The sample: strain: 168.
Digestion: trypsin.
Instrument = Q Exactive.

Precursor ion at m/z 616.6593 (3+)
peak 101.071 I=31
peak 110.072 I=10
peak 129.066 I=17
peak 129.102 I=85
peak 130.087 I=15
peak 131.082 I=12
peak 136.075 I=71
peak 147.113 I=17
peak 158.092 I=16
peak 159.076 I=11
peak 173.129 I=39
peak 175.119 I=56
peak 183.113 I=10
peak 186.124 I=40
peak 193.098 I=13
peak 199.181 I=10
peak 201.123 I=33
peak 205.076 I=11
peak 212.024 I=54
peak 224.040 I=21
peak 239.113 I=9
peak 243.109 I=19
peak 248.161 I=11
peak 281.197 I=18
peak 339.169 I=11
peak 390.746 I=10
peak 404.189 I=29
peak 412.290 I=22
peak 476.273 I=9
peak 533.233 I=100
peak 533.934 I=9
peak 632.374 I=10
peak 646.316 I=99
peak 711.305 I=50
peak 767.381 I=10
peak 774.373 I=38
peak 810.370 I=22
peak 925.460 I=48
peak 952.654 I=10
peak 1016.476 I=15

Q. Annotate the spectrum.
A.
| m/z | ion |
|---|---|
| 101.071 | imm Q |
| 136.075 | imm Y |
| 158.092 | y1-NH3 |
| 173.129 | int SI-CO |
| 175.119 | y1 |
| 183.113 | int SI-H2O |
| 186.124 | b2 |
| 201.123 | int SI |
| 243.109 | int NQ |
| 281.197 | b3-H2O |
| 404.189 | y3 |
| 412.290 | b4 |
| 533.233 | y4 |
| 632.374 | b6 |
| 646.316 | y5 |
| 774.373 | y6 |
| 1016.476 | y8 |

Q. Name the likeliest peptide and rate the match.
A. GKLLGYSINQQIENDR
Estimated confidence: 0.99

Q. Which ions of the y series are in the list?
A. y1, y3, y4, y5, y6 and y8.

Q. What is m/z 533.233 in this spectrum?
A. The peak at m/z 533.233 is assigned to y4, which represents the last 4 residues (ENDR), charge 1+.

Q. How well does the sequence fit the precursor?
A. That is an error of +1.3 ppm, since the calculated m/z is 616.6585.